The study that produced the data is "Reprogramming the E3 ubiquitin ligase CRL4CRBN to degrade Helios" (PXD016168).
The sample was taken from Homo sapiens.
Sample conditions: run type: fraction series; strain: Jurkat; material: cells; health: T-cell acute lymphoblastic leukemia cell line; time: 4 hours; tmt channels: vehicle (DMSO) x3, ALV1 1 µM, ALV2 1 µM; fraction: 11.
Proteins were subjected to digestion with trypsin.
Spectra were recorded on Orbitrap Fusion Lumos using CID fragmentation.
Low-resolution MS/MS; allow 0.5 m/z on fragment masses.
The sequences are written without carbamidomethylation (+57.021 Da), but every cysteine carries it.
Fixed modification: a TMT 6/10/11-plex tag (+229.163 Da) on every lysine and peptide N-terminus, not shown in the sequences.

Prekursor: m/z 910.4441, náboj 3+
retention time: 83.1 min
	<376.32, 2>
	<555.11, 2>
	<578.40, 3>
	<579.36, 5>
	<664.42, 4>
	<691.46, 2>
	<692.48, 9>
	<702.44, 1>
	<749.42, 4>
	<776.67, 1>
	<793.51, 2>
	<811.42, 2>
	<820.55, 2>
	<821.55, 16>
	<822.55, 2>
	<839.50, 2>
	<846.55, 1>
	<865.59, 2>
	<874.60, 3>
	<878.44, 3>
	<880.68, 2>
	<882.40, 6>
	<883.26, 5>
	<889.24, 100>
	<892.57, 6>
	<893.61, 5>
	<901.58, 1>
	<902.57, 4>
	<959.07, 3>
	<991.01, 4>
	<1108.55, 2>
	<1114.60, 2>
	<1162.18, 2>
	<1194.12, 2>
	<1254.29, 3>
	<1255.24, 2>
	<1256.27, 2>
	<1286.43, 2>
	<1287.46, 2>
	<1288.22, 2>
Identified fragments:
y5+ 902.57
y9++ 692.48
y14++ 991.01
b4+ 749.42
y12-H2O++ 889.24
b9-H2O++ 664.42
Leading candidate: LMCDNAM[+15.9949]TYNRPDTVYYK
Est. probability: 0.90
Modifications: oxidation on M7 | Molecular formula: C113[13C]8H187N27[15N]2O36S3 | Theoretical neutral mass: 2728.3065 Da | Bonds covered: 3 of 17 | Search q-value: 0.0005 | Residues whose order the peaks leave open: L1-D4, N5-Y9, N10-D13, T14-K18